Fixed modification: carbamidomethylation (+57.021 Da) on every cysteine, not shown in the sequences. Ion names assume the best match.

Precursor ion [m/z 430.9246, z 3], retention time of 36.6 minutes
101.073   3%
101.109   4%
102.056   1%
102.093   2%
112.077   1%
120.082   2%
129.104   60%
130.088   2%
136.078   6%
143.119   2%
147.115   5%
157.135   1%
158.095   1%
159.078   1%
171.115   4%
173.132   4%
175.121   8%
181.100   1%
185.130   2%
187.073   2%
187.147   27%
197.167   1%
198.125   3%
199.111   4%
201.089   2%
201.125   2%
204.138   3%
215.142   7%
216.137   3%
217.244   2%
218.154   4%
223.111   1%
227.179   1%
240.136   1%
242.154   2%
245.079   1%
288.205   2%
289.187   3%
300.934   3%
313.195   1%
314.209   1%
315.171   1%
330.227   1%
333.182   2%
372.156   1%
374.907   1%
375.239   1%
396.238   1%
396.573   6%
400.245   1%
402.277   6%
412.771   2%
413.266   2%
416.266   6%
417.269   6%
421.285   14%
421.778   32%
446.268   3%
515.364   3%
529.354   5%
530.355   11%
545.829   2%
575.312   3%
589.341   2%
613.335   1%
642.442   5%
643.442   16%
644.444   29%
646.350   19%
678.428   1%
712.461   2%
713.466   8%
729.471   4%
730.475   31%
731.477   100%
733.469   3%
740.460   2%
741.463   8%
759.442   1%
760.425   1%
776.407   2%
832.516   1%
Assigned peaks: 147.115: y1 | 218.154: y2 | 289.187: y3 | 402.277: y4 | 515.364: y5 | 678.428: y6 | 589.341: y10++ | 613.335: b5 | 776.407: b6 | 129.104: y1-H2O | 130.088: y1-NH3 | 201.125: y2-NH3 | 101.073: Imm-Q | 101.109: Imm-K | 102.056: Imm-E | 136.078: Imm-Y
Likeliest peptide: LKNQEYILAAK
Est. probability: 0.90
Mods: none
Molecular formula: C59H99N15O17
Calculated mass: 1289.7343 Da
Matched intensity: 20%
Backbone bonds with an ion: 7 of 10
From protein: ABC transporter permease (RAK27_07310, A0AAW9K214)
Protein's organism: Carnobacterium maltaromaticum
Order not fixed by the main ion series: K2-E5

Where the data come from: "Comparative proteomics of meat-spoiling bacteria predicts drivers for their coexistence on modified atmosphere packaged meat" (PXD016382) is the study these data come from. Cleaved with trypsin. Spectra were acquired by HCD fragmentation; the instrument was Q Exactive HF-X.